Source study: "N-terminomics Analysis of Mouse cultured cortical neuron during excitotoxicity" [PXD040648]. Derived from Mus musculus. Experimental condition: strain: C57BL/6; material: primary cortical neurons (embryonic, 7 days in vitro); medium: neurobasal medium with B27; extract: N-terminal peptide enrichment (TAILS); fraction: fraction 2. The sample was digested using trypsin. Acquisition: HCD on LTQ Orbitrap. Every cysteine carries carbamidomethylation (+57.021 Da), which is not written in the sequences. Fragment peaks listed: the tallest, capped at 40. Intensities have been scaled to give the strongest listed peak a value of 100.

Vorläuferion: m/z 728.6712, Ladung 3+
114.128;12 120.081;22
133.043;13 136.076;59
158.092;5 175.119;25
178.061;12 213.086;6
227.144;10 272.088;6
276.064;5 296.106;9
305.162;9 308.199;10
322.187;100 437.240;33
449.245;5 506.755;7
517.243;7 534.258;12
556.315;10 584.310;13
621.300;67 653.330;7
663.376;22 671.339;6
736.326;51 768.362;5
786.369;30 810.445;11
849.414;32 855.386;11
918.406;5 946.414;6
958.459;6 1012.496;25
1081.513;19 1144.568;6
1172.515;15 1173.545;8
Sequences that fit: {"(+32.06)-GHPPLEFSDCYLDSPDFR": "90%"}
Modifications: a deuterated dimethyl label on the N-terminus
Theoretical neutral mass: 2182.9932 Da
Error: -0.6 ppm
Intensity explained: 75%
Bond coverage: 10 of 17
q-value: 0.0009
Protein: Oligophrenin-1 (Ophn1, Q99J31)
Species: Mus musculus
Ion assignments:
* 175.119 = y1
* 322.187 = y2
* 621.300 = y5
* 736.326 = y6
* 849.414 = y7
* 227.144 = b2
* 663.376 = b6
* 810.445 = b7
* 449.245 = b8(2+)
* 1012.496 = b9
* 506.755 = b9(2+)
* 158.092 = y1-NH3
* 305.162 = y2-NH3
* 517.243 = y4-NH3
* 213.086 = int PD
* 276.064 = int DC
* 308.199 = int PPL
* 437.240 = int PPLE
* 584.310 = int PPLEF
* 671.339 = int PPLEFS
* 120.081 = immonium F
* 133.043 = immonium C(cam)
* 136.076 = immonium Y